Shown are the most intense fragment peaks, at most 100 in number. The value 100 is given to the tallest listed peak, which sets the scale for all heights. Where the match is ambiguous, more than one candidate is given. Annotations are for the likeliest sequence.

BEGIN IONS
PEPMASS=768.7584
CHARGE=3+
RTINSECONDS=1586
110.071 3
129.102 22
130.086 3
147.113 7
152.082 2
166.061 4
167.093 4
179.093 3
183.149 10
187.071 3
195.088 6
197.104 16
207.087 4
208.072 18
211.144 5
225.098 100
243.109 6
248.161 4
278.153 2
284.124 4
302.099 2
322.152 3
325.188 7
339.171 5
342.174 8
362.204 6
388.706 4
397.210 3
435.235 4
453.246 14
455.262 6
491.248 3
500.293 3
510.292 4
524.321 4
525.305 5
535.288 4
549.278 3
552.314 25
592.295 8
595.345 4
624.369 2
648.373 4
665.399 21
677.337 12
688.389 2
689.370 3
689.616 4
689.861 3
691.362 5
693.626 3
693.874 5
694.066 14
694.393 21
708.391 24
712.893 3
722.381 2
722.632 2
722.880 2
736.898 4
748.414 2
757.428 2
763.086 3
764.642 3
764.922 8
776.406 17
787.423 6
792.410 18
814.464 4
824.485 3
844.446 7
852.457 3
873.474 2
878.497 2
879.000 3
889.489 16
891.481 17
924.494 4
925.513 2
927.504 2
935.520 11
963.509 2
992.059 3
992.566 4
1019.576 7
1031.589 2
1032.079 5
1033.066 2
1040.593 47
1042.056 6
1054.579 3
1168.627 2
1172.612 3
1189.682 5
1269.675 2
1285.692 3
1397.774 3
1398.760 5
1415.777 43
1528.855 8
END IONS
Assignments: 147.113 y1+ +K; 248.161 y2+ +T; 362.204 y3+ +N; 491.248 y4+ +E; 592.295 y5+ +T; 691.362 y6+ +V; 792.410 y7+ +T; 891.481 y8+ +V; 1019.576 y9+ +K; 510.292 y9++; 1189.682 y11+ +GL; 595.345 y11++; 1415.777 y13+ +PE; 708.391 y13++; 1528.855 y14+ +I; 814.464 y15++ +V; 878.497 y16++ +Q; 935.520 y17++ +N; 992.059 y18++ +I; 1040.593 y19++ +P; 225.098 b2+ +SH; 322.152 b3+ +P; 435.235 b4+ +I; 549.278 b5+ +N; 677.337 b6+ +Q; 339.171 b6++; 776.406 b7+ +V; 388.706 b7++; 889.489 b8+ +I; 1172.612 b11+ +PEG; 1285.692 b12+ +L; 129.102 y1-H2O+; 130.086 y1-NH3+; 873.474 y8-H2O+; 1397.774 y13-H2O+; 1398.760 y13-NH3+; 1031.589 y19-H2O++; 1032.079 y19-NH3++; 207.087 b2-H2O+; 748.414 b14-NH3++; 197.104 a2+; 763.086 precursor-NH3+++; 183.149 int PI-CO; 187.071 int EG; 211.144 int PI; 243.109 int NQ; 284.124 int PEG; 325.188 int PIN; 397.210 int IPEG; 453.246 int PINQ; 455.262 int INQV; 525.305 int PEGLK; 552.314 int PINQV; 624.369 int PEGLKV; 665.399 int PINQVI; 110.071 imm H; 879.000 y16++ isotope; 992.566 y18++ isotope
Putative peptide: SHPINQVIPEGLKVTVTENTK, 0.99
Modifications: none | Molecular formula: C101H170N28O33 | Theoretical neutral mass: 2303.2485 Da | Precursor error: +2.1 ppm | Intensity explained: 75% | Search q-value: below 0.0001 | From protein: Large ribosomal subunit protein uL6 (rplF, B2UQM5) | Organism: Akkermansia muciniphila | Precursor neutral mass: 2303.253 Da

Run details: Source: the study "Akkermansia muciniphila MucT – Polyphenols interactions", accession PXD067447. Biological source: Akkermansia muciniphila ATCC BAA-835. Sample details: strain: MucT (ATCC BAA-835); material: cells; medium: basal medium; treatment: vehicle control; time: 12 h. Digest: trypsin. Instrument: Orbitrap Exploris 480; fragmentation: HCD.